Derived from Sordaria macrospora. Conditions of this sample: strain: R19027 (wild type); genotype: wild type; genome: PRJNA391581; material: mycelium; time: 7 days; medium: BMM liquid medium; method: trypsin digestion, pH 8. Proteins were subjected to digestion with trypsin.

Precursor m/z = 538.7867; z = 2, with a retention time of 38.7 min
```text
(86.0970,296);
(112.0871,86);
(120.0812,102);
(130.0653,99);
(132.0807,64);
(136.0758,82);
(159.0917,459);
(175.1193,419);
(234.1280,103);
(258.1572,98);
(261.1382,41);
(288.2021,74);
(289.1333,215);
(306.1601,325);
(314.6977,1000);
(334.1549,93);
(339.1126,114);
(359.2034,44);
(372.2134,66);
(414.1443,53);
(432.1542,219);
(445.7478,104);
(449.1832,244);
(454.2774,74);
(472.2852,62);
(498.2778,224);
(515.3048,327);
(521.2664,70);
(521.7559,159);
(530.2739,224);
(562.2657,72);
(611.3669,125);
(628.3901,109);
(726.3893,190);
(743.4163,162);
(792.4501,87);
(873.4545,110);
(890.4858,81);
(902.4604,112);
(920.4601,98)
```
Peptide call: WFDLPSRR (0.99)
Modifications: none
Calculated monoisotopic mass: 1075.5563 Da
Precursor error: +2.4 ppm
Matched intensity: 76%
Cleavages seen: 5 of 7
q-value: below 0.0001
Source protein: Serine-threonine kinase receptor-associated protein (SMACR_01566, A0A8S8ZWS6)
Taxon: Sordaria macrospora
Neutral mass: 1075.559 Da
Ions assigned: 86.0970 imm. L/I, 112.0871 imm. R-NH3, 120.0812 imm. F, 159.0917 imm. W, 175.1193 y1+, 258.1572 y4++, 306.1601 a2+, 314.6977 y5++, 334.1549 b2+, 372.2134 y6++, 445.7478 y7++, 449.1832 b3+, 454.2774 int LPSR, 498.2778 y4-NH3+, 515.3048 y4+, 530.2739 p-NH3++, 562.2657 b4+, 611.3669 y5-NH3+, 628.3901 y5+, 726.3893 y6-NH3+, 743.4163 y6+, 873.4545 y7-NH3+, 890.4858 y7+, 902.4604 b7+